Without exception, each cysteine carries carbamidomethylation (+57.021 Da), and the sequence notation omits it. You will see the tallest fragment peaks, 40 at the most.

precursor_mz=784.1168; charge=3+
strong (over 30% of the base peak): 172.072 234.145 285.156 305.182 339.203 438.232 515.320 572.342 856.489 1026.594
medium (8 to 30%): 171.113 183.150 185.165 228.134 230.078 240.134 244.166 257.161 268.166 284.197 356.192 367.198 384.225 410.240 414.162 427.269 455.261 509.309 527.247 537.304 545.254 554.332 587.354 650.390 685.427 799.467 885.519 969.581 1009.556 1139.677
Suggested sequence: GNLVAVISDGTAILGLGNLGPLASK
Estimated probability: 99%
Mods: none
Chemical formula: C104H180N28O33
Monoisotopic mass: 2349.3268 Da
Cleavages seen: 15 of 24
Annotation: 171.113 -> int(VA), 172.072 -> b2, 228.134 -> int(NL), 234.145 -> y2, 257.161 -> a3, 268.166 -> int(LGP), 284.197 -> int(LVA), 285.156 -> b3, 305.182 -> y3, 339.203 -> int(GPLA), 367.198 -> b4-NH3, 384.225 -> b4, 427.269 -> a5, 438.232 -> b5-NH3, 455.261 -> b5, 515.320 -> y5, 537.304 -> b6-NH3, 554.332 -> b6, 572.342 -> y6, 650.390 -> b7-NH3, 685.427 -> y7, 799.467 -> y8, 856.489 -> y9, 969.581 -> y10, 1026.594 -> y11, 1139.677 -> y12

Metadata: Proteins were cut into peptides with trypsin. Spectra were acquired by HCD fragmentation; the instrument was Q Exactive.